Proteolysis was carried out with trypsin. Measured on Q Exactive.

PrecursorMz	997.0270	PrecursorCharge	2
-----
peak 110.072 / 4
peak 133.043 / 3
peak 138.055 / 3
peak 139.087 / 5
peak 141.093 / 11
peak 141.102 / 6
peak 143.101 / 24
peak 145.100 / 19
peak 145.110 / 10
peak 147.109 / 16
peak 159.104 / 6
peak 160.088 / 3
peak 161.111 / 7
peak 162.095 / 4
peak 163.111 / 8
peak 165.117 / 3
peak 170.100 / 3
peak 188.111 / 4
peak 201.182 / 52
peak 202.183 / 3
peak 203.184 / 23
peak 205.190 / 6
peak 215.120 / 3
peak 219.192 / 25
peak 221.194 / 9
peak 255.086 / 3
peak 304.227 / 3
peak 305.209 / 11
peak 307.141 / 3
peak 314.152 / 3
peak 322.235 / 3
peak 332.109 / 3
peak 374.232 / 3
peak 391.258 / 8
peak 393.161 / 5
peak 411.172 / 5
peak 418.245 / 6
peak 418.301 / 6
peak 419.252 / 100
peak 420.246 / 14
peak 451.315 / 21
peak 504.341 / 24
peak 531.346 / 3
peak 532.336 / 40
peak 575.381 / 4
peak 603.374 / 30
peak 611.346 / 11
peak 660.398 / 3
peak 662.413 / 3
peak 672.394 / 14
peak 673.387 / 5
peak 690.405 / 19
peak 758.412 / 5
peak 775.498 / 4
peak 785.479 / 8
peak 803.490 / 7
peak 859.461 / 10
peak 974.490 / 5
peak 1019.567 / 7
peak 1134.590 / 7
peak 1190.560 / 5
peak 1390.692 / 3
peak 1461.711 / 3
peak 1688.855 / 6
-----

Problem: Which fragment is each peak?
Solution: 451.315 = y1 +K(+304.21), 611.346 = y2 +C(+57.02), 758.412 = y3 +F, 859.461 = y4 +T, 974.490 = y5 +D, 1190.560 = y7 +TD, 1461.711 = y10 +ASI, 419.252 = b1 +(+304.21)-N, 532.336 = b2 +I, 603.374 = b3 +A, 690.405 = b4 +S, 803.490 = b5 +I, 1019.567 = b7 +TD, 1134.590 = b8 +D, 672.394 = b4-H2O, 785.479 = b5-H2O, 391.258 = a1, 504.341 = a2, 575.381 = a3, 662.413 = a4, 775.498 = a5, 332.109 = int(TDD), 133.043 = Imm-C(cam), 305.209 = cleaved tag

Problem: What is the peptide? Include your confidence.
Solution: {"(+304.21)-NIASITDDTFC(+57.02)K(+304.21)": "high, 99%"}

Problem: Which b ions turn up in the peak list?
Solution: b1, b2, b3, b4, b5, b7 and b8.

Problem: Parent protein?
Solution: Mimecan (OGN, P20774), residues 245 to 256.

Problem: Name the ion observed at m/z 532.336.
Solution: m/z: 532.336 | Ion: b2 | Description: the first 2 residues (NI), charge 1+

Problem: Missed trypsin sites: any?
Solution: Missed sites: 0.